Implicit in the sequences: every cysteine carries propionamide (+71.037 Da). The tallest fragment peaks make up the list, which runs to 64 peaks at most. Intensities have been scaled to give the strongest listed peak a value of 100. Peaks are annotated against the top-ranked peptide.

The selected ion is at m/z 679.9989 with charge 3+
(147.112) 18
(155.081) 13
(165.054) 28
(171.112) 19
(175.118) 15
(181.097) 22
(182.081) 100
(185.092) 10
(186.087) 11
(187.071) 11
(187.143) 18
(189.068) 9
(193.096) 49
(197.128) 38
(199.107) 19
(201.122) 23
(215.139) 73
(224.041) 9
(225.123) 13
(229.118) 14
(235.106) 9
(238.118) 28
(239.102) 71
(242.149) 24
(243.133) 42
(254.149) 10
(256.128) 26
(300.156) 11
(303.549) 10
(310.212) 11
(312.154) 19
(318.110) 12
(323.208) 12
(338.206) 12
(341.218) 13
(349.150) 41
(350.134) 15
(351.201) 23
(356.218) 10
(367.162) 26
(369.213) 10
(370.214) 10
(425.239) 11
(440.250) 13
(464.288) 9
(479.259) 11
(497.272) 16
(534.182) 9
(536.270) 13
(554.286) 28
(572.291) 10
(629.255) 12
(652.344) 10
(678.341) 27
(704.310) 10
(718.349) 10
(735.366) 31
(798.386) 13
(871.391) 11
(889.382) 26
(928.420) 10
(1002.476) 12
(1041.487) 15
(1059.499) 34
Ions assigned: 182.08 y1 +Y, 239.10 y2 +G, 367.16 y3 +Q, 678.34 y6 +PTI, 735.37 y7 +G, 243.13 b2 +EI, 356.22 b3 +I, 572.29 b5 +SE, 1002.48 b9, 1059.50 b10 +G, 349.15 y3-H2O, 350.13 y3-NH3, 225.12 b2-H2O, 338.21 b3-H2O, 425.24 b4-H2O, 554.29 b5-H2O, 871.39 b8-H2O, 1041.49 b10-H2O, 215.14 a2, 155.08 int(GP), 171.11 int(LG), 181.10 int(PT-H2O), 186.09 int(QG), 187.07 int(GE), 189.07 int(MG), 199.11 int(PT), 201.12 int(IS), 238.12 int(GPT-H2O), 242.15 int(IQ), 256.13 int(GPT), 300.16 int(GEL), 318.11 int(EMG), 369.21 int(LGPT), 440.25 int(PTIQ), 497.27 int(PTIQG)
What it could be:
1. EIISEMGELGMLGPTIQGY 0.99
Mods: none; Theoretical neutral mass: 2036.9799 Da; Precursor error: -2.4 ppm; From protein: Glutaryl-CoA dehydrogenase, mitochondrial (GCDH, Q2KHZ9); Observed mass: 2036.975 Da; Specificity: one end was not made by the enzyme

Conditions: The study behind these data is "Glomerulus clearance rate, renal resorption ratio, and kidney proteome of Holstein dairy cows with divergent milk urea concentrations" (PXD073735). The biological material was derived from Bos taurus. Conditions of this sample: strain: German Holstein; material: kidney cortex and medulla; medium: total mixed ration, 15% crude protein. Cleavage enzyme: trypsin. The mass spectrometer was Q Exactive HF.